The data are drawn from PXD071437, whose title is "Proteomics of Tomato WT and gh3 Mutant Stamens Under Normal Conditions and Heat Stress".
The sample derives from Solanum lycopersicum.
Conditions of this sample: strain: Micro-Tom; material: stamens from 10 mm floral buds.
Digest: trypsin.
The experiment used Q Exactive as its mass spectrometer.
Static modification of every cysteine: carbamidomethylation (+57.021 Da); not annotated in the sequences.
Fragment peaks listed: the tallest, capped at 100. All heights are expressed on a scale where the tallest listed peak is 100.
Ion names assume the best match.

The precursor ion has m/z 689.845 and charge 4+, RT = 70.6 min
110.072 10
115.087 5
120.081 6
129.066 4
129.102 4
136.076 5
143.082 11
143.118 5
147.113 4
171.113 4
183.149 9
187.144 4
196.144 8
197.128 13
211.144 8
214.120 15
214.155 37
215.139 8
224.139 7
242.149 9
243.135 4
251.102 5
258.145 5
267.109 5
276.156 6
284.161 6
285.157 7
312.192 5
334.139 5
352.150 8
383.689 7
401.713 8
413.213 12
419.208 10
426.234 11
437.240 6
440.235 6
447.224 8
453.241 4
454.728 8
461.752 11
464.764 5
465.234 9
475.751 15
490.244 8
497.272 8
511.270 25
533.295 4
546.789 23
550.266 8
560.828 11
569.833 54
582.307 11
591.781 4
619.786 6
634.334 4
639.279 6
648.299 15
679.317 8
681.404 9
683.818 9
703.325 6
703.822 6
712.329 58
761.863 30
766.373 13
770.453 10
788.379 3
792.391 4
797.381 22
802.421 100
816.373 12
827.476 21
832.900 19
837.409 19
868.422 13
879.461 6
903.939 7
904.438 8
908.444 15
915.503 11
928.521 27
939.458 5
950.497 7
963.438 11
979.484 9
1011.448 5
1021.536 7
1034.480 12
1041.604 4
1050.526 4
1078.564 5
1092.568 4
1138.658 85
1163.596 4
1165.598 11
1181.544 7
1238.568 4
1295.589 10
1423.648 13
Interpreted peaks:
y1 +K: 147.113
y2 +E: 276.156
y3 +H: 413.213
y5 +EH: 679.317
y6 +H: 816.373
y7 +F: 963.438
y8 +A: 1034.480
y9 +F: 1181.544
y10 +G: 1238.568
y10++: 619.786
y11 +G: 1295.589
y11++: 648.299
y12++ +A: 683.818
y13 +G: 1423.648
y13++: 712.329
y14++ +V: 761.863
y15++ +A: 797.381
y16++ +A: 832.900
y17++ +A: 868.422
y18++ +A: 903.939
y19++ +A: 939.458
b6: 766.373
b6++: 383.689
b7 +I: 879.461
b7++: 440.235
b8 +A: 950.497
b8++: 475.751
b9 +A: 1021.536
b9++: 511.270
b10 +A: 1092.568
b10++: 546.789
b11 +A: 1163.596
b11++: 582.307
y1-H2O: 129.102
y2-H2O: 258.145
y13-H2O++: 703.325
y13-NH3++: 703.822
y15-H2O++: 788.379
internal-AAA: 214.120
internal-AAAA: 285.157
imm H: 110.072
imm F: 120.081
y18++ iso1: 904.438
Best candidate: HKIEEEIAAAAAVGAGGFAFHEHHEK (prob. 0.99)
PTMs: none
Calculated mass: 2755.3467 Da
Share of listed intensity explained: 41%
Bonds covered: 19 of 25
Protein match: Abscisic stress-ripening protein 1 (ASR1, Q08655)
Residues: 67-92
Measured neutral mass: 2755.351 Da
Another precursor seems to contribute: QIPLTGPQSIIGR, 2+, precursor 690.40. Ions: b2 242.149, y7 770.453, y8 827.476, y9 928.521, y10 1041.604, y11 1138.658